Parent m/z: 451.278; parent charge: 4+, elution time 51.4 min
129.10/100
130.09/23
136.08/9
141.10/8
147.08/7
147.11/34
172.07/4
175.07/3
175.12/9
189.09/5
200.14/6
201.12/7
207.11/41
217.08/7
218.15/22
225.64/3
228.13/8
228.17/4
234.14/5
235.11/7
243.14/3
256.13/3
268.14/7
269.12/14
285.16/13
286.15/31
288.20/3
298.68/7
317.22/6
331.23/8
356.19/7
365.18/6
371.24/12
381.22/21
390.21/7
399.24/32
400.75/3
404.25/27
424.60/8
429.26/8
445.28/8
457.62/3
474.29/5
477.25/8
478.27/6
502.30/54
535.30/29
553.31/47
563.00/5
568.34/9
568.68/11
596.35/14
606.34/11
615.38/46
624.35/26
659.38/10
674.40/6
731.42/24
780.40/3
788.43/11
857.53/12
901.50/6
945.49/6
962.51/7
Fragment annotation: 147.11 (y1 +K) | 317.22 (y3 +GL) | 404.25 (y4 +S) | 731.42 (y7 +DIV) | 674.40 (y12^2) | 568.34 (y15^3 +KIN) | 228.17 (b2 +VK) | 129.10 (y1-H2O) | 130.09 (y1-NH3) | 568.68 (y15^3 isotope)
Interpretation: VKINFKVNKDIVSGLK
P(correct): 0.90
PTMs: none
Molecular formula: C83H144N22O22
Monoisotopic mass: 1801.0826 Da
Matched intensity: 27%
Backbone bonds with an ion: 7 of 15
Source protein: Rho GDP-dissociation inhibitor 2 (Arhgdib, Q61599)
Protein's organism: Mus musculus
Observed mass: 1801.083 Da

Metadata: Organism: Mus musculus. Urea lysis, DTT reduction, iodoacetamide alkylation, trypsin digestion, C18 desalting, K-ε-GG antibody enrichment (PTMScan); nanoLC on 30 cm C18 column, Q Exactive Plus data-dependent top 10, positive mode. Sample conditions: material: macrophages; treatment: lipopolysaccharide; extract: K-ε-GG ubiquitin remnant peptide enrichment. Peptides were generated by digestion with trypsin. Ion dissociation was performed by HCD.